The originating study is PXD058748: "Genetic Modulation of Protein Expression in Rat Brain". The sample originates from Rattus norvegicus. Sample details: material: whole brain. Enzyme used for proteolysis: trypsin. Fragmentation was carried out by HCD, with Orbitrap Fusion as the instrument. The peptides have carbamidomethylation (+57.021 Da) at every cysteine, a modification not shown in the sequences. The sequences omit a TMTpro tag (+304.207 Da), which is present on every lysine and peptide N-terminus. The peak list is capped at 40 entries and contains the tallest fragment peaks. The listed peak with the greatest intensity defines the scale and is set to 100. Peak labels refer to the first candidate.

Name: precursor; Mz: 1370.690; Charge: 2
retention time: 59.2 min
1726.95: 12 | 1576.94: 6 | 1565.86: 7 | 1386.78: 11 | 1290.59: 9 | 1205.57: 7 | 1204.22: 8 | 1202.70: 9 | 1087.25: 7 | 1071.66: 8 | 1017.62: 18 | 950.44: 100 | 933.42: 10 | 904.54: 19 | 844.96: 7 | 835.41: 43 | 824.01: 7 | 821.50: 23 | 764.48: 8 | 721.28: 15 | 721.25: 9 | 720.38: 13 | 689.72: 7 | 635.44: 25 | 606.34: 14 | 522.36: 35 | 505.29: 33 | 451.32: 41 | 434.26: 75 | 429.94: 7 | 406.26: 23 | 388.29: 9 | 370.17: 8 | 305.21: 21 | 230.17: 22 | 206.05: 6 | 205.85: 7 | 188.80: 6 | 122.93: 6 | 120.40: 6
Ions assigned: 950.44 b6, 434.26 b1, 835.41 b5, 451.32 y1, 522.36 y2, 505.29 b2, 635.44 y3, 821.50 y5, 406.26 a1, 305.21 intact tag, 904.54 y6-CH4SO, 1017.62 y7-CH4SO, 606.34 b3, 720.38 b4, 1726.95 y14-CH4SO, 1386.78 y11-CH4SO, 933.42 b6-NH3, 1290.59 b9, 1202.70 y9-CH4SO, 370.17 internal PSGQ, 764.48 y4
Call: EATNDDPWGPSGQLM[+15.9949]GEIAK
ID confidence: 0.99
Modifications: oxidation on M15
Molecular formula: C106[13C]14H188N26[15N]4O40S
Intensity explained: 78%
Backbone bonds with an ion: 12 of 19
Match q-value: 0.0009
Precursor neutral mass: 2739.365 Da